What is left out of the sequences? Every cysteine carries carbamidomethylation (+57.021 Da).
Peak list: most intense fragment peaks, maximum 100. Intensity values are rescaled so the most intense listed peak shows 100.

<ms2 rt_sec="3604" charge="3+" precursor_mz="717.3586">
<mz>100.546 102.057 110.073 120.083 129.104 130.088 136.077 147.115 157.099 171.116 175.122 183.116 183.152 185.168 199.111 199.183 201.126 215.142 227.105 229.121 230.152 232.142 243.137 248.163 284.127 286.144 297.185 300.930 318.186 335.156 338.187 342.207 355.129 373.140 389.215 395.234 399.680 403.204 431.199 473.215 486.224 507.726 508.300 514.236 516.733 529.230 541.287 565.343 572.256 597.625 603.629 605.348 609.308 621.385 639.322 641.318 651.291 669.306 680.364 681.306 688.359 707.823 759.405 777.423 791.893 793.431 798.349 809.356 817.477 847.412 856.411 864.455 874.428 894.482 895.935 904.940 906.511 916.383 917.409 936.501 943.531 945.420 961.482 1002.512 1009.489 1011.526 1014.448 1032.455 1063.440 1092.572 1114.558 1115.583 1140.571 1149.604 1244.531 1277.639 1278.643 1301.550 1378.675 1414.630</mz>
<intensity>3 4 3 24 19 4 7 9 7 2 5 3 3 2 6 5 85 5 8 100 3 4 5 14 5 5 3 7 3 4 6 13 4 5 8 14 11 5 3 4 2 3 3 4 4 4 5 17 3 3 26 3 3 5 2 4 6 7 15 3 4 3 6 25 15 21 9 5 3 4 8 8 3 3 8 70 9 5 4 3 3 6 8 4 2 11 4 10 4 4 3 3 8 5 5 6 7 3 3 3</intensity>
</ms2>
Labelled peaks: 147.115 y1 | 248.163 y2 | 395.234 y3 | 565.343 y5 | 680.364 y6 | 777.423 y7 | 389.215 y7++ | 864.455 y8 | 1011.526 y9 | 1140.571 y10 | 1277.639 y11 | 639.322 y11++ | 1378.675 y12 | 791.893 y14++ | 856.411 y15++ | 904.940 y16++ | 603.629 y16+++ | 961.482 y17++ | 229.121 b2 | 342.207 b3 | 129.104 y1-H2O | 130.088 y1-NH3 | 230.152 y2-H2O | 847.412 y15-H2O++ | 895.935 y16-H2O++ | 201.126 a2 | 171.116 int. GI | 199.111 int. PE-CO | 227.105 int. PE | 284.127 int. PEG | 286.144 int. N[+0.9840]GI | 318.186 int. GIF | 431.199 int. PEGF | 669.306 int. PEGFTH | 102.057 immonium E | 110.073 immonium H | 120.083 immonium F | 1278.643 y11 13C
Interpretation: DLLPEGFTHEFSPN[+0.9840]GIFTK
Assignment confidence: 99%
Formula: C100H144N22O31
Monoisotopic mass: 2149.0368 Da
Share of listed intensity explained: 67%
Protein's organism: Carnobacterium maltaromaticum
Neutral mass: 2149.054 Da
Stretches of unproven order: D1-L2, G6-F7, G15-I16

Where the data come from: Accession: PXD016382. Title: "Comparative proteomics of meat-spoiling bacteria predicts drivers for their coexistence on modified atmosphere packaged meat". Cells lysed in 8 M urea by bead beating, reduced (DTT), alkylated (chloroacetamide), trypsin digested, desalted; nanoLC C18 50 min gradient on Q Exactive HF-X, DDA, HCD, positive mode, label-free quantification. Sample details: material: bacterial cells; medium: meat simulation medium; time: exponential growth phase. The proteins underwent trypsin digestion. Recorded with HCD fragmentation (instrument: Q Exactive HF-X).